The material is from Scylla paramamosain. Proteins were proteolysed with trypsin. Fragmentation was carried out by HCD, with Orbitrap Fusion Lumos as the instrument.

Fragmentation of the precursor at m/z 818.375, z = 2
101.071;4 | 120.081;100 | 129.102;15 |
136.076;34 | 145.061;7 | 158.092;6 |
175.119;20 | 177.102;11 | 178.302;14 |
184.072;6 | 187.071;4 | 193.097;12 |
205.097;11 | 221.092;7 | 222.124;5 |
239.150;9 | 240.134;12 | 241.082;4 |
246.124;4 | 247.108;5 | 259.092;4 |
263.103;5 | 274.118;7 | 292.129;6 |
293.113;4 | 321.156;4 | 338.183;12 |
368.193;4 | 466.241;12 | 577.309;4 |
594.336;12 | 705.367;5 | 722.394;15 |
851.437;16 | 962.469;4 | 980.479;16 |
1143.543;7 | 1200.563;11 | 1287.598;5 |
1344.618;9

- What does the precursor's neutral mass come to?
  Mass (neutral) 1634.735 Da, computed as (m/z − 1.00728) × 2.

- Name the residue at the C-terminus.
  It is arginine (R).

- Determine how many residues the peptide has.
  Length: 14 residues.

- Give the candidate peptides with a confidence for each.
  SGFGSGYEEQKQYR (confidence 99%)

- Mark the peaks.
  immonium F	120.08
immonium Y	136.08
y1	175.12
y7	980.48
y6	851.44
y5	722.39
int. GY-CO	193.10
y4	594.34
y3	466.24
y2	338.18
y9	1200.56
int. GF	205.10
int. GF-CO	177.10
y11	1344.62
b3-H2O	274.12
int. GY	221.09
b2	145.06
y8	1143.54
y1-NH3	158.09
b3	292.13
y5-NH3	705.37
y10	1287.60
int. EE-H2O	241.08
int. EE	259.09
y4-NH3	577.31
int. YE	293.11
y7-H2O	962.47
y2-NH3	321.16
immonium Q	101.07